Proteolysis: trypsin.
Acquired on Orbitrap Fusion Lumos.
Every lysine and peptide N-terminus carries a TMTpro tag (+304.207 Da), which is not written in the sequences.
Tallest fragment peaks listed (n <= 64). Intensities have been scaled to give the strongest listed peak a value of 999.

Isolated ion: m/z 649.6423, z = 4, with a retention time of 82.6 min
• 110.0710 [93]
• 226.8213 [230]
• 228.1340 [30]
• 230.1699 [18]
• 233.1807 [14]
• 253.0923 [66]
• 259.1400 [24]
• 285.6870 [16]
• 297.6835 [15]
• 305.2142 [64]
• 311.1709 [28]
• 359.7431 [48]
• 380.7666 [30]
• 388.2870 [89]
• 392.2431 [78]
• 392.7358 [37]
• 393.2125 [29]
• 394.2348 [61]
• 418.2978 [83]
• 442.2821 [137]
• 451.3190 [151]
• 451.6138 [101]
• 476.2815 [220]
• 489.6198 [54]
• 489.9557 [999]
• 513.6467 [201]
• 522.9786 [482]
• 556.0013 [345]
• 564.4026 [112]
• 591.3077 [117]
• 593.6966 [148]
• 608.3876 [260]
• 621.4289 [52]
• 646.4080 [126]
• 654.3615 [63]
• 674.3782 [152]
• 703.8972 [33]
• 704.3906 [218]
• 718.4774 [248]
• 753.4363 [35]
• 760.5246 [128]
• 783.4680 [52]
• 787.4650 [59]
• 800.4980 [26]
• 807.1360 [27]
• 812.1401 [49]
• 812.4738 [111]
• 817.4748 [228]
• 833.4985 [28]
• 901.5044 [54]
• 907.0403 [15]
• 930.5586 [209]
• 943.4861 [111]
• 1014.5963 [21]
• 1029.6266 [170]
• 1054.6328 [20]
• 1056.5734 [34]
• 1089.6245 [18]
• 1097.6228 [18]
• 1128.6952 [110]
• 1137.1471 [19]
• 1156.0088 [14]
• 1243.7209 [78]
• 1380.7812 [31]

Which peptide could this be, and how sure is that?
1) LVEHKHDVVILLDSITR | 99%

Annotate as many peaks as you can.
476.2815 (y4); 591.3077 (y5); 704.3906 (y6); 817.4748 (y7); 930.5586 (y8); 1029.6266 (y9); 1128.6952 (y10); 1243.7209 (y11); 1380.7812 (y12); 907.0403 (y13++); 1089.6245 (y16++); 418.2978 (b1); 646.4080 (b3); 783.4680 (b4); 608.3876 (b5++); 451.6138 (b6+++); 489.9557 (b7+++); 522.9786 (b8+++); 833.4985 (b9++); 556.0013 (b9+++); 593.6966 (b10+++); 259.1400 (y2-NH3); 253.0923 (internal HD); 110.0710 (H immonium); 305.2142 (cleaved tag)
Looks chimeric with: SPANLNITLPGIK (3+, m/z 649.40): 451.3190 (y1); 564.4026 (y2); 674.3782 (b4); 718.4774 (y4); 787.4650 (b5); 901.5044 (b6)